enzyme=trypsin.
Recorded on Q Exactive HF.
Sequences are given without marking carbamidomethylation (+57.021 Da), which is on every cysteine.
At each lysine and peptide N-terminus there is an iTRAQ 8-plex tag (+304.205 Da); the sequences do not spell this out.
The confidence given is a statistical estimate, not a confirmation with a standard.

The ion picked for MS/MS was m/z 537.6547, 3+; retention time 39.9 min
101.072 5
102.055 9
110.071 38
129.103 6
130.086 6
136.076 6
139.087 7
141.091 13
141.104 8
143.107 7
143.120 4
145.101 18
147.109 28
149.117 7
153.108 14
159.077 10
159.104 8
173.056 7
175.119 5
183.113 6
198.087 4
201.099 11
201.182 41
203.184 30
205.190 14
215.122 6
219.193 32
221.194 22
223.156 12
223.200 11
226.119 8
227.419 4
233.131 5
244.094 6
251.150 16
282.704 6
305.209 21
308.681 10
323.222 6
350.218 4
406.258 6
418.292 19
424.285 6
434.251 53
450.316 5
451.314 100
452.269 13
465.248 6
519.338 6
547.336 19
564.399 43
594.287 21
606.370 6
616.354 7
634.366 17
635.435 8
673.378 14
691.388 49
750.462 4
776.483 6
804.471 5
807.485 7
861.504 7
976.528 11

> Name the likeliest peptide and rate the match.
ELSGLGN(deam)ALK
Certainty: firm, 99%

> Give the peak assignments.
102.055: E immonium, 173.056: internal GN(deam), 244.094: internal GN(deam)A, 282.704: y2(2+), 305.209: cleaved tag, 406.258: a1, 434.251: b1, 451.314: y1, 452.269: y6-NH3(2+), 519.338: a2, 547.336: b2, 564.399: y2, 606.370: a3, 616.354: b3-H2O, 634.366: b3, 635.435: y3, 673.378: b4-H2O, 691.388: b4, 750.462: y4, 804.471: b5, 807.485: y5, 861.504: b6, 976.528: b7

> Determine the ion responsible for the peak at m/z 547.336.
m/z 547.336 is labelled b2, which refers to the first 2 residues (EL), charge 1+.